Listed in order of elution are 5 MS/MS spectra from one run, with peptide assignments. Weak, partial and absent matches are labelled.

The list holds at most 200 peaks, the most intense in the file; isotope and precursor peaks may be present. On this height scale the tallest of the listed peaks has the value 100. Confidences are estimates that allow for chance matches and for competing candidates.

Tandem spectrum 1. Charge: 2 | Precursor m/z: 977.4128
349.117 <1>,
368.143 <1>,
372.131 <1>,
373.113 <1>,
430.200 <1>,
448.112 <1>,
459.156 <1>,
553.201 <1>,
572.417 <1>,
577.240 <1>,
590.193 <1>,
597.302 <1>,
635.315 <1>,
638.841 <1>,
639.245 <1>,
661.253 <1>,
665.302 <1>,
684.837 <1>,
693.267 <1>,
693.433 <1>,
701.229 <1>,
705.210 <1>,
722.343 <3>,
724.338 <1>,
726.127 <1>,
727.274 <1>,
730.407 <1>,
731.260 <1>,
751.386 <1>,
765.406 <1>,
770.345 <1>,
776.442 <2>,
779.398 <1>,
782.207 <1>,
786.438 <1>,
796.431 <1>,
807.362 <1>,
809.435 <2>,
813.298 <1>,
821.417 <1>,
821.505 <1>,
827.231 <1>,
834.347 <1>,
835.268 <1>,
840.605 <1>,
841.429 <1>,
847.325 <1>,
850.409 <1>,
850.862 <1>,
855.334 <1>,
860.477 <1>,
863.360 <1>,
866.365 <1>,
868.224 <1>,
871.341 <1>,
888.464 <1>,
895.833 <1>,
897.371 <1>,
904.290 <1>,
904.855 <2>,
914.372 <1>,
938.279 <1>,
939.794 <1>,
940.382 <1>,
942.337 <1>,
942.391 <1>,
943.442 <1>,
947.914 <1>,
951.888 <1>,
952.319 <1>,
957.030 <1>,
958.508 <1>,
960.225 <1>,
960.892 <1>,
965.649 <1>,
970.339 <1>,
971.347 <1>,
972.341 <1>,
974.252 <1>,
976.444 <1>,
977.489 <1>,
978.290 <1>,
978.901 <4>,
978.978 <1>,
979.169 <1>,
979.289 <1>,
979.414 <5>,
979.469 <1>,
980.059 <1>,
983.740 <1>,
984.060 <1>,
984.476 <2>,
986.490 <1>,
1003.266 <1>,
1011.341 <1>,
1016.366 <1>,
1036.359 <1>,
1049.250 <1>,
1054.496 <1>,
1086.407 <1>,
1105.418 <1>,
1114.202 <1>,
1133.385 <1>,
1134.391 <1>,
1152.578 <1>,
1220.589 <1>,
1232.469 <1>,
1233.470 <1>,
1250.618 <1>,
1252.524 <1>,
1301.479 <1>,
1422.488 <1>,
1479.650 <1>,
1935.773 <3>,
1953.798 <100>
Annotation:
- 635.315: y5
- 722.343: y6 +S
- 821.417: y7 +V
- 984.476: y8 +Y
- 1479.650: y12
- 705.210: b7
- 1133.385: b10 +QHY
- 904.855: y15-NH3 2+
- 952.319: b9-H2O
- 1301.479: b12-H2O
- 895.833: b16-NH3 2+
- 1953.798: precursor
- 1134.391: b10 isotope
Proposed sequence: AGEC[Carbamidomethyl]GDDQHYVSTC[Carbamidomethyl]QVK
ID confidence: 90%
Share of listed intensity explained: 64%; Bond coverage: 6 of 16

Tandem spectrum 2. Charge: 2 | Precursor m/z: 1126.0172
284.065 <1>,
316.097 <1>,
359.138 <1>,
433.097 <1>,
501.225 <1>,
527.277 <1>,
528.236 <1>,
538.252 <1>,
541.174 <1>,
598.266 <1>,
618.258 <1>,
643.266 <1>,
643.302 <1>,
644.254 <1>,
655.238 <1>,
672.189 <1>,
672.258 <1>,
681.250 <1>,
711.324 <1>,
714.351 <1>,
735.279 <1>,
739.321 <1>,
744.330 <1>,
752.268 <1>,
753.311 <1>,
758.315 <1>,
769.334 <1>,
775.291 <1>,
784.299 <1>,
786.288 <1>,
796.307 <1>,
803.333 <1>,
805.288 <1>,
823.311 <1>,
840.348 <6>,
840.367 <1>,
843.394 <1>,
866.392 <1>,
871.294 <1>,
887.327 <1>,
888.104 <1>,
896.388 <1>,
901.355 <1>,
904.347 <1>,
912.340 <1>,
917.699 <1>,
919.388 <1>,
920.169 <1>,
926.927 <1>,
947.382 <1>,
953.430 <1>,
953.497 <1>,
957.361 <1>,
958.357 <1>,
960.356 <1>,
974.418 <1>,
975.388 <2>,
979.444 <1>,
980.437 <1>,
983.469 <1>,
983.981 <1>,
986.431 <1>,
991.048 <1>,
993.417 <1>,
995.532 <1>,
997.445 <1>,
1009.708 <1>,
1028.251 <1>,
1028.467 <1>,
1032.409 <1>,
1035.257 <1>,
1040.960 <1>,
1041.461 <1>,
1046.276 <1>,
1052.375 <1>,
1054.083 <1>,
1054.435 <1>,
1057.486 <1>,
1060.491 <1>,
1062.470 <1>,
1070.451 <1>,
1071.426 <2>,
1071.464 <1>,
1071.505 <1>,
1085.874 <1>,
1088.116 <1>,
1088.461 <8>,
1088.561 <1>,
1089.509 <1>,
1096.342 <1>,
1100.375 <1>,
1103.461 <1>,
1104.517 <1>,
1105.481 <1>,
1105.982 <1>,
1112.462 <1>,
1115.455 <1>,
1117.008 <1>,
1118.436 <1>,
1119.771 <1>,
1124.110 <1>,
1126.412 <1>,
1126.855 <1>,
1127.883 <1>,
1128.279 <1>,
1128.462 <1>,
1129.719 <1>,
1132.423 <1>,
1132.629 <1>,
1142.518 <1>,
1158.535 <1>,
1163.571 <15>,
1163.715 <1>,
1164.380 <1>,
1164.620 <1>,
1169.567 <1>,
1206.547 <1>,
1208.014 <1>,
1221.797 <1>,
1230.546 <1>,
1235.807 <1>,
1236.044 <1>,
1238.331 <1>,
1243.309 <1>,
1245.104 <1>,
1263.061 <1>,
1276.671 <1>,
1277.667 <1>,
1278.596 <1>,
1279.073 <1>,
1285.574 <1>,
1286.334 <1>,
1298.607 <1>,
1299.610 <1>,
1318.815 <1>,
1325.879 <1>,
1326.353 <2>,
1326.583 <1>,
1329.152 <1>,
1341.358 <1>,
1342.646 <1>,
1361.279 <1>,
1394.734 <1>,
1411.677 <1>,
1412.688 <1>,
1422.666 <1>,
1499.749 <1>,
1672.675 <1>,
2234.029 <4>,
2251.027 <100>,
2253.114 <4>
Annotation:
- 753.311: y6
- 840.348: y7 +S
- 953.430: y8 +I
- 1163.571: y10 +PL
- 1040.960: y18 2+
- 528.236: b5
- 643.266: b6 +D
- 904.347: b8 +C[Carbamidomethyl]T
- 975.388: b9 +A
- 1088.461: b10 +L
- 1298.607: b12 +PL
- 1411.677: b13 +I
- 957.361: b9-H2O
- 958.357: b9-NH3
- 1070.451: b10-H2O
- 1071.426: b10-NH3
- 947.382: a9
- 1117.008: precursor-H2O 2+
- 2251.027: precursor
- 1299.610: b12 isotope
Proposed sequence: GIDNQDC[Carbamidomethyl]TALPLISESTTC[Carbamidomethyl]R
ID confidence: 30%
Alternative assignments: GIDNQDC[Carbamidomethyl]TAIPLISESTTC[Carbamidomethyl]R (prob. 30%)

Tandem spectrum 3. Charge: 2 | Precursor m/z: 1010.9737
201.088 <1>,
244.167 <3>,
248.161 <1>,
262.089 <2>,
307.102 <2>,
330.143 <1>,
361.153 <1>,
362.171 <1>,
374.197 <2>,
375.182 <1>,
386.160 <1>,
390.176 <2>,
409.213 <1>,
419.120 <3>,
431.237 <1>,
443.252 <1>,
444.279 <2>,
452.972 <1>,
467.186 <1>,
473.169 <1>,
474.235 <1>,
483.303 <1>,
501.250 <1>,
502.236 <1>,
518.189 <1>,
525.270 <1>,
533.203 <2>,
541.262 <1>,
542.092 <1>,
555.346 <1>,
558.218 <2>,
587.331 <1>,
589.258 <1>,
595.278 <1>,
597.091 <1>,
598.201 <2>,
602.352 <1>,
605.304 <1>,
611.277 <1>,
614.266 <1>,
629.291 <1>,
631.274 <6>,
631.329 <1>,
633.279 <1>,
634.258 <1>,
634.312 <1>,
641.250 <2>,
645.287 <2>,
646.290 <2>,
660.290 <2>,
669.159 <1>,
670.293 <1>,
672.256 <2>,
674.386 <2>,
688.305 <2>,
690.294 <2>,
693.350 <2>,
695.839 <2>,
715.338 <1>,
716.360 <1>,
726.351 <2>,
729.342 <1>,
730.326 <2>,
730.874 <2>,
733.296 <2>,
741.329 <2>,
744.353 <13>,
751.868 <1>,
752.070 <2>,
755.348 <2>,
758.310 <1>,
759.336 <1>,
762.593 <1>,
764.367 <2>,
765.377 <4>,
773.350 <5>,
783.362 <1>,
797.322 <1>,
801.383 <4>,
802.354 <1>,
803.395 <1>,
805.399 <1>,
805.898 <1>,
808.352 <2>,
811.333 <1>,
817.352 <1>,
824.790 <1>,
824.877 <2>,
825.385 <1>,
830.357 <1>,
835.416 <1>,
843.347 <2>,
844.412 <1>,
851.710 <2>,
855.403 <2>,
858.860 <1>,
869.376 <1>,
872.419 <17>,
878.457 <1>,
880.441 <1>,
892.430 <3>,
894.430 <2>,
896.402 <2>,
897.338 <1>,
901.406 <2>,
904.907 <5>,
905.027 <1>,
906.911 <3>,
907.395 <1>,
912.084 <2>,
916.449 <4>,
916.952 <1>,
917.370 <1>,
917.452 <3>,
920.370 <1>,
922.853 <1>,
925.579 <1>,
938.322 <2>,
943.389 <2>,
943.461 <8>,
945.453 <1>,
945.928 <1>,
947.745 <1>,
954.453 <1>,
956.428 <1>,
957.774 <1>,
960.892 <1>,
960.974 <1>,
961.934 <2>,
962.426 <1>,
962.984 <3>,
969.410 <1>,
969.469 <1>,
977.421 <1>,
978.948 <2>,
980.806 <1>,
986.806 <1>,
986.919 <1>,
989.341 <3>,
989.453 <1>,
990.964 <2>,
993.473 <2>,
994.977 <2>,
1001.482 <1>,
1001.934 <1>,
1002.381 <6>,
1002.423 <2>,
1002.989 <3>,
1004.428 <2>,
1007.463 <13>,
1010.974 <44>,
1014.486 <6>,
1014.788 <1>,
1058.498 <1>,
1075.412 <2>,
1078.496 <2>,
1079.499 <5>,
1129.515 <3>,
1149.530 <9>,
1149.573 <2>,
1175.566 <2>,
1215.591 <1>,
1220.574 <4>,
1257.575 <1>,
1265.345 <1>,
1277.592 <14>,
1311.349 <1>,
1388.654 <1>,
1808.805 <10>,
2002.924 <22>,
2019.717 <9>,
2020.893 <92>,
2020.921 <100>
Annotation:
- 244.167: y2 +PK
- 764.367: y6
- 835.416: y7 +A
- 892.430: y8 +G
- 1007.463: y9 +D
- 1078.496: y10 +A
- 1149.530: y11 +A
- 1220.574: y12 +A
- 1277.592: y13 +G
- 695.839: y14 2+ +L
- 824.877: y16 2+ +EE
- 1808.805: y17 +C[Carbamidomethyl]
- 904.907: y17 2+
- 954.453: y18 2+ +V
- 502.236: b4
- 631.274: b5 +E
- 744.353: b6 +L
- 801.383: b7 +G
- 872.419: b8 +A
- 943.461: b9 +A
- 1014.486: b10 +A
- 1129.515: b11 +D
- 1257.575: b13 +GA
- 989.453: y9-H2O
- 896.402: y17-NH3 2+
- 945.928: y18-NH3 2+
- 726.351: b6-H2O
- 783.362: b7-H2O
- 474.235: a4
- 716.360: a6
- 1010.974: precursor 2+
- 390.176: int. GAFN
- 419.120: int. C[Carbamidomethyl]EE
- 518.189: int. VC[Carbamidomethyl]EE
- 825.385: y16 2+ isotope
Proposed sequence: IVC[Carbamidomethyl]EELGAAADGAFNC[Carbamidomethyl]VPK
ID confidence: 99%
Share of listed intensity explained: 31%; Bond coverage: 14 of 18

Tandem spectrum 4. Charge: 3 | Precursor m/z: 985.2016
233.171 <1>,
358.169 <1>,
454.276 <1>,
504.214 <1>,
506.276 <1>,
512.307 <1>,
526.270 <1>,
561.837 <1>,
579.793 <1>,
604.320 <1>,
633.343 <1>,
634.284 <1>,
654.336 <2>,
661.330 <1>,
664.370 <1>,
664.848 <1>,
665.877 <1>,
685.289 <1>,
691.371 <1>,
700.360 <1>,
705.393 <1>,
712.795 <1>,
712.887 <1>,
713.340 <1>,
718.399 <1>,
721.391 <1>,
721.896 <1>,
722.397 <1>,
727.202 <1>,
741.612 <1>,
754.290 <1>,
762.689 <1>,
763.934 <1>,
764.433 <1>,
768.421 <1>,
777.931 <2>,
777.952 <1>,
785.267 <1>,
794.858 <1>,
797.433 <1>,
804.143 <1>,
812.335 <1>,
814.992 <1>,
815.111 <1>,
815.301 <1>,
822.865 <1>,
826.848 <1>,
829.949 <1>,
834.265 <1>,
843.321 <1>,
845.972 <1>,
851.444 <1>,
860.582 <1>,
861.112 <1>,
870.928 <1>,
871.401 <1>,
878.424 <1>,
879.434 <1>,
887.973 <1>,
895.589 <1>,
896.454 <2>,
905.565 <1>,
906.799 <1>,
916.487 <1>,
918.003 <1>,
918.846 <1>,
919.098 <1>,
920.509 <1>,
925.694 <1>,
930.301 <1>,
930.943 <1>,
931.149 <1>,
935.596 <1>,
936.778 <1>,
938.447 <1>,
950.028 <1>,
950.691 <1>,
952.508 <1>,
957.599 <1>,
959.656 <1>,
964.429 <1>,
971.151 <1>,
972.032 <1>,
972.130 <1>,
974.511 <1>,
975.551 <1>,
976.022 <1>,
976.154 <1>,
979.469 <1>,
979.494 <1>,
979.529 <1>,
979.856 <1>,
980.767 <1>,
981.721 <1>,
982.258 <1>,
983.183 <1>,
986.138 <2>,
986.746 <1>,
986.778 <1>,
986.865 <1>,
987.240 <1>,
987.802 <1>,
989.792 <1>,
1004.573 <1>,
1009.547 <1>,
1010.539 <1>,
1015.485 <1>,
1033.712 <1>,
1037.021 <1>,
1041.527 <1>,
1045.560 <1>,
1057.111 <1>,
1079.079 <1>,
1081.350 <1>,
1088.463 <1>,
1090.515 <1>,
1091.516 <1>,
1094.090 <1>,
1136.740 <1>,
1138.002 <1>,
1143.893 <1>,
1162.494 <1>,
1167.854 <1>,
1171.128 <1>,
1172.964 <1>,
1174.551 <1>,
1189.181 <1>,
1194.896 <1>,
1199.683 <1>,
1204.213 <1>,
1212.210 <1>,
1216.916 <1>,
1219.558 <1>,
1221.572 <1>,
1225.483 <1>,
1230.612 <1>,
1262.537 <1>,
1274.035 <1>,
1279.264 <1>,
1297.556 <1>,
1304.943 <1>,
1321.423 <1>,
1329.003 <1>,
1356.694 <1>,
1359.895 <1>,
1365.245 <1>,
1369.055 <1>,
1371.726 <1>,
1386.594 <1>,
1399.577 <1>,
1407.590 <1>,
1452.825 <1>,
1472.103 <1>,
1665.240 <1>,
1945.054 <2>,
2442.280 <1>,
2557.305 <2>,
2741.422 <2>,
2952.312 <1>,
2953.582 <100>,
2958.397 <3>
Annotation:
- 526.270: y4
- 896.454: y7 +ELQ
- 1009.547: y8 +I
- 976.022: y16 2+
- 1171.128: y19 2+ +SFR
- 2442.280: y20 +T
- 2557.305: y21 +D
- 2741.422: y23 +AL
- 512.307: b5
- 1199.683: b11
- 721.391: b13 2+ +NQ
- 777.931: b14 2+ +L
- 916.487: b16 2+ +YN
- 1945.054: b17 +I
- 1094.090: b19 2+ +IE
- 1045.560: y17-NH3 2+
- 979.529: precursor-NH3 3+
- 2953.582: precursor
- 721.896: b13 2+ isotope
- 979.856: precursor-NH3 3+ isotope
Proposed sequence: VIALDTSFRPVNQLYNIIELQDVHR
ID confidence: 90%
Share of listed intensity explained: 66%; Bond coverage: 13 of 24; Source protein: Alpha-2-macroglobulin (LOC106580921, A0A1S3NRT6)

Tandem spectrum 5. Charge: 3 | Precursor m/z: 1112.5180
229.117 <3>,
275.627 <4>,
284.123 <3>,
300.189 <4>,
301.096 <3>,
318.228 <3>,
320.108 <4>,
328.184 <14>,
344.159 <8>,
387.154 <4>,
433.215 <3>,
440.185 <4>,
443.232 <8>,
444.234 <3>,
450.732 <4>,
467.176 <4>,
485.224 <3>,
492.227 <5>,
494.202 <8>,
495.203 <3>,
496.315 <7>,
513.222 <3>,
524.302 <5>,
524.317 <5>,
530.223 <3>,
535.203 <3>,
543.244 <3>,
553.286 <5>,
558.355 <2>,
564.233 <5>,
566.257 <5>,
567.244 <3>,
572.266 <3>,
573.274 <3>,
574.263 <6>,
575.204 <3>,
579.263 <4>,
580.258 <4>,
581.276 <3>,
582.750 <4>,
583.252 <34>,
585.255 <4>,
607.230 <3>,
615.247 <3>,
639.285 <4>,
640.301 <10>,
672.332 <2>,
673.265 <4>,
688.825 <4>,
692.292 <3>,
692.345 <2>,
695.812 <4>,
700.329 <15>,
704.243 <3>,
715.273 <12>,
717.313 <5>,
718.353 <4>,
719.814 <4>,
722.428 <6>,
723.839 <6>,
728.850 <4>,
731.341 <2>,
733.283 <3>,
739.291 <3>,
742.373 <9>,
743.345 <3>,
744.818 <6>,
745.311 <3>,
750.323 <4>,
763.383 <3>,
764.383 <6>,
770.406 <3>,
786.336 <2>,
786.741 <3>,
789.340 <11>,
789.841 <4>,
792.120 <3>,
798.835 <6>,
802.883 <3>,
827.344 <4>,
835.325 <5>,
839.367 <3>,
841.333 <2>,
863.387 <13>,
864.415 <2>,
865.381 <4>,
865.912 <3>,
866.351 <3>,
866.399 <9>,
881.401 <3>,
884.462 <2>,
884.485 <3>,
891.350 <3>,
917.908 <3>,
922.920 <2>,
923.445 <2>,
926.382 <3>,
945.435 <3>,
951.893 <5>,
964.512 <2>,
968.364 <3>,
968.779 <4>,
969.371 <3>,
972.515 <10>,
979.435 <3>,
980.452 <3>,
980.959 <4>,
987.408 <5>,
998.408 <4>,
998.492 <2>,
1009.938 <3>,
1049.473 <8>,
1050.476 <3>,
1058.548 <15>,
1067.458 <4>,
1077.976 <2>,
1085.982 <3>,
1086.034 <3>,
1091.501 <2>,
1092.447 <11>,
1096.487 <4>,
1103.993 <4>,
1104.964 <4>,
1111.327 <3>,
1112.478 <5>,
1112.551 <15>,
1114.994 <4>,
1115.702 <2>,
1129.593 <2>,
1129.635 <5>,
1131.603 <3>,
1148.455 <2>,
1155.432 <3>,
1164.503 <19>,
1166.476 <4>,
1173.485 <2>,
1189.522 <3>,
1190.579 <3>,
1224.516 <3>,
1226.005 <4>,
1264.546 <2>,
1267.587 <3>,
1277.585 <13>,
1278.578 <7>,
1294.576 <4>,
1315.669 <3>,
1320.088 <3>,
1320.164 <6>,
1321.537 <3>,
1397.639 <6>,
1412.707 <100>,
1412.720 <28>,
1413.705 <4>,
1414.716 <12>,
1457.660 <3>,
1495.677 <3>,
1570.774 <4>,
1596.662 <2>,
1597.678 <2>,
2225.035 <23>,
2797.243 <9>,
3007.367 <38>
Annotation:
- 865.381: y8
- 1495.677: y13
- 980.452: y17 2+
- 284.123: b3 +ADP
- 945.435: b8
- 1277.585: b12
- 980.959: y17 2+ isotope
- 1278.578: b12 isotope
Proposed sequence: ADPLC[Carbamidomethyl]QFLGGSMVFFGLC[Carbamidomethyl]PLFLGC[Carbamidomethyl]AMAAER
ID confidence: 60%
Alternative assignments: M[Oxidation]SNC[Carbamidomethyl]IGSLVTSSFILTAAHC[Carbamidomethyl]FRFDDTPDR selected as M+1 (prob. 15%)
Apparently also in the isolation window: GM[Oxidation]GVVSAFGDTADFSAISEDTK [z=2] - y4 492.227, y5 579.263, y6 692.345, y7 763.383, b13 1224.516

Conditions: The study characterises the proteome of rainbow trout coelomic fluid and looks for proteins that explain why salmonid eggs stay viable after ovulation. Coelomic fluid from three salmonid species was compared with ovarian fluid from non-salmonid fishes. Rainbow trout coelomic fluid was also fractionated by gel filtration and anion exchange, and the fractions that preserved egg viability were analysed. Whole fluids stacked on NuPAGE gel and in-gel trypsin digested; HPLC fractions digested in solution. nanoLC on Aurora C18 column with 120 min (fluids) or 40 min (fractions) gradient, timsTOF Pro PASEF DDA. Enzyme used for proteolysis: trypsin. What were the spectra measured on? timsTOF Pro.